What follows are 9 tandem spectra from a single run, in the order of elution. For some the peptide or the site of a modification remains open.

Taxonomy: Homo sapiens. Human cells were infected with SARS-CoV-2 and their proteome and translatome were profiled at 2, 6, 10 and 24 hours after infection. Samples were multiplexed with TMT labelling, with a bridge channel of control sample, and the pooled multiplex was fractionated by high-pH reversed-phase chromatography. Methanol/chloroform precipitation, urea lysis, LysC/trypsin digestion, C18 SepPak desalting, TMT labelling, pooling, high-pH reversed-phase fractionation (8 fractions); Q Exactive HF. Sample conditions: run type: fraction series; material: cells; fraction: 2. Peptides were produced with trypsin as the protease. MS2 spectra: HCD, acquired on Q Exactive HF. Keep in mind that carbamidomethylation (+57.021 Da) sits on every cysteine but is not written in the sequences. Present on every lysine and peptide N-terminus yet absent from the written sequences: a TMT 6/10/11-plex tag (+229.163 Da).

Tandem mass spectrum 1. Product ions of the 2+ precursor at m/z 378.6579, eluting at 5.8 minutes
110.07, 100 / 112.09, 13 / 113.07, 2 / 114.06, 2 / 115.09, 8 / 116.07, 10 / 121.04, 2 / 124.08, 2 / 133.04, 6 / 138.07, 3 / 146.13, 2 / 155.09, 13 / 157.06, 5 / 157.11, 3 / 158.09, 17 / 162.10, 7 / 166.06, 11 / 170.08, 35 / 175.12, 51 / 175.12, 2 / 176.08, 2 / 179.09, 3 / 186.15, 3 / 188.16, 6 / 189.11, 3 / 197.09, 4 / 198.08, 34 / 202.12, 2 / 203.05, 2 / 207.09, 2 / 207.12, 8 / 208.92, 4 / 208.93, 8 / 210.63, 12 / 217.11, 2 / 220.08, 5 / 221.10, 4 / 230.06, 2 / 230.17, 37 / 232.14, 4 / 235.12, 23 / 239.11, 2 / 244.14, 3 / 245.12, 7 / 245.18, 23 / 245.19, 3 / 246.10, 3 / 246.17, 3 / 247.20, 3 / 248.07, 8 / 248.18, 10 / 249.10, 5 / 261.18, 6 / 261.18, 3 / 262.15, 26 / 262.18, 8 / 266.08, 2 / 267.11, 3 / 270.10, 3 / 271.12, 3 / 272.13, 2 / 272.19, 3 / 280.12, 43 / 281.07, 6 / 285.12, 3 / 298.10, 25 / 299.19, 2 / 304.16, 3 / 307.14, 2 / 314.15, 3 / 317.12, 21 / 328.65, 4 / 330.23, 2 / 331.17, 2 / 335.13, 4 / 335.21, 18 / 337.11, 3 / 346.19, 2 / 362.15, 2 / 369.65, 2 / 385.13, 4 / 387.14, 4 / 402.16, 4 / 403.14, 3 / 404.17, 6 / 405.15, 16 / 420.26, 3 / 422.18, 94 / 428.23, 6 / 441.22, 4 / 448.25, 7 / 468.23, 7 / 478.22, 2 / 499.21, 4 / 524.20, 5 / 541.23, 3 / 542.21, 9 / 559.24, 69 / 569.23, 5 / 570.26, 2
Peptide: no peptide assigned

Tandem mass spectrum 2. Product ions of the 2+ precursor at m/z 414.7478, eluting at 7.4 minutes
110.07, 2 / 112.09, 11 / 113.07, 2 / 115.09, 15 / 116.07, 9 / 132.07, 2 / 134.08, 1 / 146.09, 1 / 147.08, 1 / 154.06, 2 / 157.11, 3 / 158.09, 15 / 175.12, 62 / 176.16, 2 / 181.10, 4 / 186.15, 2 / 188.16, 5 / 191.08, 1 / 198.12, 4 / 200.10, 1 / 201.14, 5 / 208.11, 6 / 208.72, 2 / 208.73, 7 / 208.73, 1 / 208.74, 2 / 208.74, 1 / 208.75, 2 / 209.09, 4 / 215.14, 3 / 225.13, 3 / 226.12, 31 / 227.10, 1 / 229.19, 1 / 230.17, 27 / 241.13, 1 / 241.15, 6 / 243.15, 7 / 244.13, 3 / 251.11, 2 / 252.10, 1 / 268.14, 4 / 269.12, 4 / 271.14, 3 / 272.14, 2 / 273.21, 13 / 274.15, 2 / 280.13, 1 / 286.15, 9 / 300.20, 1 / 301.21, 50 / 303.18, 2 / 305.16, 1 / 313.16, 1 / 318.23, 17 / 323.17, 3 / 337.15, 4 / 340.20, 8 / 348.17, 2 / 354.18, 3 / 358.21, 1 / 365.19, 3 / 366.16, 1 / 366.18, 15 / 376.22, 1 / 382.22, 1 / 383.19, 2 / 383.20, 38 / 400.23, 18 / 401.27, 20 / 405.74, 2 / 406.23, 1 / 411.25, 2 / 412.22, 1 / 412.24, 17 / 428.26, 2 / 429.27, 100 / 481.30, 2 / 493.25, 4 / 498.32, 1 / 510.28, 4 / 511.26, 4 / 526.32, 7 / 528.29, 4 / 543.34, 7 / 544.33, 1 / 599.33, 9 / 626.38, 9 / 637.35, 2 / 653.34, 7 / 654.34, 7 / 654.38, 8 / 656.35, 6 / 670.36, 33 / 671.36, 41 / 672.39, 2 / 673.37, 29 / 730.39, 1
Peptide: unidentified

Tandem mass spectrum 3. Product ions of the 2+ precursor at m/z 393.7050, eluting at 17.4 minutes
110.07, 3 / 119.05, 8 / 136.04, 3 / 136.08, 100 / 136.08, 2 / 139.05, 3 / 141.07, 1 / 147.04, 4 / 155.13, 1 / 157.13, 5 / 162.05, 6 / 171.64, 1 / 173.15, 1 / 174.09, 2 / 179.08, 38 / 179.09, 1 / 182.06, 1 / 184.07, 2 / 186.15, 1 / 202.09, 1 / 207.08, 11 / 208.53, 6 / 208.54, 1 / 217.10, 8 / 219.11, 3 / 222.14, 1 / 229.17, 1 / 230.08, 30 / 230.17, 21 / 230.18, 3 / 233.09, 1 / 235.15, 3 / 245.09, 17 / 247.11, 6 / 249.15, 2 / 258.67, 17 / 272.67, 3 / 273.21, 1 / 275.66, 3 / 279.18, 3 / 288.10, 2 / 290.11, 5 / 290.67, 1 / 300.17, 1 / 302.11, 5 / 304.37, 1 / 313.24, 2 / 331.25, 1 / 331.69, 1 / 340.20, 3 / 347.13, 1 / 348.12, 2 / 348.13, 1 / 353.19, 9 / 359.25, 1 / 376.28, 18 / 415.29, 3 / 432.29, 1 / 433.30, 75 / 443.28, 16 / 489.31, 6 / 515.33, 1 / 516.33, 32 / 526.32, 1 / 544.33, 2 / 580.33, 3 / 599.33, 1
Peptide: unassigned

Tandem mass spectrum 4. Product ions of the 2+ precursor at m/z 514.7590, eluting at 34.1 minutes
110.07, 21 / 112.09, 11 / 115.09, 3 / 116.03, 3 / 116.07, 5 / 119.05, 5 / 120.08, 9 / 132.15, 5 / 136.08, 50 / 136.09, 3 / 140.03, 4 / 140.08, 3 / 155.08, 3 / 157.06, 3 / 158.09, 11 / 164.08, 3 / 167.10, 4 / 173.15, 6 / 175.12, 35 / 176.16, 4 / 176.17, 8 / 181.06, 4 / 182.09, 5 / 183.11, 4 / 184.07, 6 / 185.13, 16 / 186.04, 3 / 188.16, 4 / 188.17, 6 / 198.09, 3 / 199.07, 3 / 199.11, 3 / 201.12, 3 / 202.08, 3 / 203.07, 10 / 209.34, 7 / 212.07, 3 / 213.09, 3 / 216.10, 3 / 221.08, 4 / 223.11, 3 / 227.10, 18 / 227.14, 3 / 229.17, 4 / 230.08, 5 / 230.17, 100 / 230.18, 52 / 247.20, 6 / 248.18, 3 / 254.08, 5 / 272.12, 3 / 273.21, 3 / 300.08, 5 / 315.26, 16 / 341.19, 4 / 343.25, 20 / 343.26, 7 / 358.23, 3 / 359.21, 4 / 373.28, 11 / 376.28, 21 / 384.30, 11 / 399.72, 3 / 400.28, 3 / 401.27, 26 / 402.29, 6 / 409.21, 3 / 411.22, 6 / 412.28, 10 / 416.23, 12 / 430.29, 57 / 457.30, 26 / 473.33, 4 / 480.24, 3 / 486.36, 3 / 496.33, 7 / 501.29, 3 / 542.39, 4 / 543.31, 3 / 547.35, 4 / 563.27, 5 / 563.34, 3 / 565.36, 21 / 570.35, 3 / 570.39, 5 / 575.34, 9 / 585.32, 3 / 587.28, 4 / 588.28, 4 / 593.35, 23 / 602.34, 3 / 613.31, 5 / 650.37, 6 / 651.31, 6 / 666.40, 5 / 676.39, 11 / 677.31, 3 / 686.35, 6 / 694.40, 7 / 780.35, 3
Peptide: ISYTNDS
Match confidence: speculative
Identified fragments: intact tag (230.17); b2 (430.29); imm. Y (136.08); b3 (593.35); a3 (565.36); b1 (343.25); a1 (315.26); b4-H2O (676.39); b2-H2O (412.28); y2-H2O (203.07); b3-H2O (575.34); b4 (694.40); a2 (402.29); a4 (666.40); y2 (221.08)

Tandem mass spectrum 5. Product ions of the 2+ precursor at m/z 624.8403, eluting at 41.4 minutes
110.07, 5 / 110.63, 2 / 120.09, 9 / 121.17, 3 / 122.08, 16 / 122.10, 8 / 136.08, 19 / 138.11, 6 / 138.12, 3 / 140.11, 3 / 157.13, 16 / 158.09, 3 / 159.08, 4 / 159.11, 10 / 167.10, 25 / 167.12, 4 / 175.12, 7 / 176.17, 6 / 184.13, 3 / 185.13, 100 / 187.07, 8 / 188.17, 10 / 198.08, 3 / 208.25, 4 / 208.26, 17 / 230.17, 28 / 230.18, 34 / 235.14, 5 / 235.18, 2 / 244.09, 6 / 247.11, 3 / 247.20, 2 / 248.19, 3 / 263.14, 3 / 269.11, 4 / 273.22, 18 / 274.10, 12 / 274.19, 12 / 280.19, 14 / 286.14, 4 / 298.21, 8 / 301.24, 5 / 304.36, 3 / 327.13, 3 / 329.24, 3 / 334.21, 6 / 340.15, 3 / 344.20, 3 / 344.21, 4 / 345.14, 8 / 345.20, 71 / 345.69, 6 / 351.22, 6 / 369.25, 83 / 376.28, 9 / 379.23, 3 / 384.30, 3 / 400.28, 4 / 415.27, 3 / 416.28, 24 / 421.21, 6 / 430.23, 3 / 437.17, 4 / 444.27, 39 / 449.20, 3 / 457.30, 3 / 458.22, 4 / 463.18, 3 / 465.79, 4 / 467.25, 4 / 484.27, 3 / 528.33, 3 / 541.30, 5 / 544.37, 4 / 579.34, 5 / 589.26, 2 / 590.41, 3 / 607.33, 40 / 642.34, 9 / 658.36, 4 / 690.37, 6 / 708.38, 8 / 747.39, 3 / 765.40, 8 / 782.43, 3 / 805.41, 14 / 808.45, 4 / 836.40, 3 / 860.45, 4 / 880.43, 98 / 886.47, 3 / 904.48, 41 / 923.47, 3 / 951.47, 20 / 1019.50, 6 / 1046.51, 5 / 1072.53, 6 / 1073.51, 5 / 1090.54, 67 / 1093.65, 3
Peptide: unassigned

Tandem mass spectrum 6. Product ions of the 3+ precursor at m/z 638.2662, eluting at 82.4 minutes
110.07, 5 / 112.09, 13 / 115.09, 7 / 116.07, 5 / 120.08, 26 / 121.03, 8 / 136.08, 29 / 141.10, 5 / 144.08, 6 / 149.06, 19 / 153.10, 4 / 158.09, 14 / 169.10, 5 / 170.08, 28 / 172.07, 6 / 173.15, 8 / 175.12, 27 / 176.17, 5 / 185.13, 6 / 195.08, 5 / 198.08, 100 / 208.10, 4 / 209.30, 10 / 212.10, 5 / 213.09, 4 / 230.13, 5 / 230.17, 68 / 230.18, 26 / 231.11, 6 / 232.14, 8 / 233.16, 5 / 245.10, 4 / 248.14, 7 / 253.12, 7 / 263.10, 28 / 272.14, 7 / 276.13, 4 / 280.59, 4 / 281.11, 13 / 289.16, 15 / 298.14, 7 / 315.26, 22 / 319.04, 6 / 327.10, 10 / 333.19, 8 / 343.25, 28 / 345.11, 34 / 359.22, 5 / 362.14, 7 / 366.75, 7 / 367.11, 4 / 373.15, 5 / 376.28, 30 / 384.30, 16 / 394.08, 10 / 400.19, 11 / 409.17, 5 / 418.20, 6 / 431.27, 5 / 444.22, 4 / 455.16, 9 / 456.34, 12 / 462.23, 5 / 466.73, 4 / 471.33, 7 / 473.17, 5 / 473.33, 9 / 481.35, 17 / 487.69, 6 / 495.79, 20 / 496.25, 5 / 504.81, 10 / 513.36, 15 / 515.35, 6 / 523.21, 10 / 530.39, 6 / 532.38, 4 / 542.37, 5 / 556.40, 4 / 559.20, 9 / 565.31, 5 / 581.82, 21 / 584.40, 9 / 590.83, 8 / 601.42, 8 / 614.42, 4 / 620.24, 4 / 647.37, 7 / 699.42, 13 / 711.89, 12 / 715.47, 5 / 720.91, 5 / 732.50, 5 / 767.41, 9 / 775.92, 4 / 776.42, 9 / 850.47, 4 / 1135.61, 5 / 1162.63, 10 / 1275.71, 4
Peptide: unidentified

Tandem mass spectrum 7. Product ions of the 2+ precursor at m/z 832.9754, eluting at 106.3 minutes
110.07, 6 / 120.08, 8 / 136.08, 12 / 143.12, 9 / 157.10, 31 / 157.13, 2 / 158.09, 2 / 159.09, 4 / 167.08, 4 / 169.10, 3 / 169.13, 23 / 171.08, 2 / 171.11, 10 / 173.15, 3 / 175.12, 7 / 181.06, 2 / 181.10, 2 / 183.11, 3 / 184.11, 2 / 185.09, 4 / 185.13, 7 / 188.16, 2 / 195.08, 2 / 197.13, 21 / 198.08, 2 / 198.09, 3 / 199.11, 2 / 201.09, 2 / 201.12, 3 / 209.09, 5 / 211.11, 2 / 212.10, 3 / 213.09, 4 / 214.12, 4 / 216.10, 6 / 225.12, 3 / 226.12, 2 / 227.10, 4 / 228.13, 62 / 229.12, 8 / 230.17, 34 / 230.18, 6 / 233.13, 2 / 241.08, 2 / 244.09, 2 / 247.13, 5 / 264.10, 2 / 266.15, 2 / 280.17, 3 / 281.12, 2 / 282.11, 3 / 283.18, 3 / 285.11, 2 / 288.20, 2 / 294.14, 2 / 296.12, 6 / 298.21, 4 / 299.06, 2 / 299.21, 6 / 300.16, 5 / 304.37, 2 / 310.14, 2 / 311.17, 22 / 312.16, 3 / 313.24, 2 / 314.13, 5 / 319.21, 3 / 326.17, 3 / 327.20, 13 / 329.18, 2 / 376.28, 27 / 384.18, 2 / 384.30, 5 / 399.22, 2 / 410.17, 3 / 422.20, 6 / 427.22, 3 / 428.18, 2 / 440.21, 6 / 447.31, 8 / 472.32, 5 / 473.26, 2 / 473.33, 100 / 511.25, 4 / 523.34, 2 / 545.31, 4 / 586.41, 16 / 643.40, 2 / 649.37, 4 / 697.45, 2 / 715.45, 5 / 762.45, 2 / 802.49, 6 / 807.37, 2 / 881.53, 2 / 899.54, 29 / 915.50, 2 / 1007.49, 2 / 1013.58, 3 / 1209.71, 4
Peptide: unidentified

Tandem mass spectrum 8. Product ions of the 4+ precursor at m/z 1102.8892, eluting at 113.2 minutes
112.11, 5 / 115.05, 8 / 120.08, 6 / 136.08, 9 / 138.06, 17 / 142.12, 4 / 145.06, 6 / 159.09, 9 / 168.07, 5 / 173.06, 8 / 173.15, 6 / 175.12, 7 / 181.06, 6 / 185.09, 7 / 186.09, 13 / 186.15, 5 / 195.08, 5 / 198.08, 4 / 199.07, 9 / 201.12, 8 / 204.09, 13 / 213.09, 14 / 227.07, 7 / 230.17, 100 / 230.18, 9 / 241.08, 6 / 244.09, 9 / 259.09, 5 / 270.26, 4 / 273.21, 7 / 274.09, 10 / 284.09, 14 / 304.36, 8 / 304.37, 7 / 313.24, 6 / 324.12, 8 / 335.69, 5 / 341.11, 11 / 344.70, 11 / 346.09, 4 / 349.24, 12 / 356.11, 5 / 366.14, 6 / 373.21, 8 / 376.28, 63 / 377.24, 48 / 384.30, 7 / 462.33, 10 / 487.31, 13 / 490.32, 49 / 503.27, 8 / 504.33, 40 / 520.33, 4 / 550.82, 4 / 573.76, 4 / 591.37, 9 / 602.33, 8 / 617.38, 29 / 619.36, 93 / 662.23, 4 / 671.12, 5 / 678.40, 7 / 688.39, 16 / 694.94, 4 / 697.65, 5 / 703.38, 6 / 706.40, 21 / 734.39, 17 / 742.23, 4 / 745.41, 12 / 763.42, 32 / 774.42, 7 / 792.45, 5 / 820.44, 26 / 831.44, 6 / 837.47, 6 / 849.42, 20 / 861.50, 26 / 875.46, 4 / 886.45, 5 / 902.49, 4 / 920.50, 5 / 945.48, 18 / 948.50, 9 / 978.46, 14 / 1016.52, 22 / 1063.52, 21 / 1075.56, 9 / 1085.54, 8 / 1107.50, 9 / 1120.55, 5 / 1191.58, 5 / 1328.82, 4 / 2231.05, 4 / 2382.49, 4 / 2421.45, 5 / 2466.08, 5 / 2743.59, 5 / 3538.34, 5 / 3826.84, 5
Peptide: not identified

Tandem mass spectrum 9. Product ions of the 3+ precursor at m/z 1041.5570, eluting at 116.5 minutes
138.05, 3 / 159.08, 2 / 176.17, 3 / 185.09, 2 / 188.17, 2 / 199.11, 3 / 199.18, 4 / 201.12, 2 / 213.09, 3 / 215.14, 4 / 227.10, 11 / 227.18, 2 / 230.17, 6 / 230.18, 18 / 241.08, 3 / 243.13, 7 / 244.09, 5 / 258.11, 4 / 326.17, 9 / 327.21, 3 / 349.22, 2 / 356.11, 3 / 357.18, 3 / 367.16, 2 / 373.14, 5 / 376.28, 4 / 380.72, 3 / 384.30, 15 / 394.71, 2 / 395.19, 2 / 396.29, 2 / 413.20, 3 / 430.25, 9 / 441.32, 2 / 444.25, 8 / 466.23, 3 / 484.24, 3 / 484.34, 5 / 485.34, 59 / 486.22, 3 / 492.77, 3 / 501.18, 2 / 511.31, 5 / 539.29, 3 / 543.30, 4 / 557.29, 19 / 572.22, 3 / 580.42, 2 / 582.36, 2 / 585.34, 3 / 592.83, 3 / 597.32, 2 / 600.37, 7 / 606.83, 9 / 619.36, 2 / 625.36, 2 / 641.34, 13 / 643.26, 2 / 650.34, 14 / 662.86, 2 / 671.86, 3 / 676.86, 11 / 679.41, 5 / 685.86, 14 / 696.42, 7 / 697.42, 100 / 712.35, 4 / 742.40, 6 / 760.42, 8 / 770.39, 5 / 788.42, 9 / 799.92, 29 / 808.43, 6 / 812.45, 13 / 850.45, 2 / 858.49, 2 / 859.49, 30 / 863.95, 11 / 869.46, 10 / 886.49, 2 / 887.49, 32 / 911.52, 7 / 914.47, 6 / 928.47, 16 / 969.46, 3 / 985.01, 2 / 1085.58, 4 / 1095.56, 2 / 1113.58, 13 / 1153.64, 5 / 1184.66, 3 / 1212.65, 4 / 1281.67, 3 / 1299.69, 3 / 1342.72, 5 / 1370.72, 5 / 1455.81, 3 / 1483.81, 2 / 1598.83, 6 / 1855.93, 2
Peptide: unidentified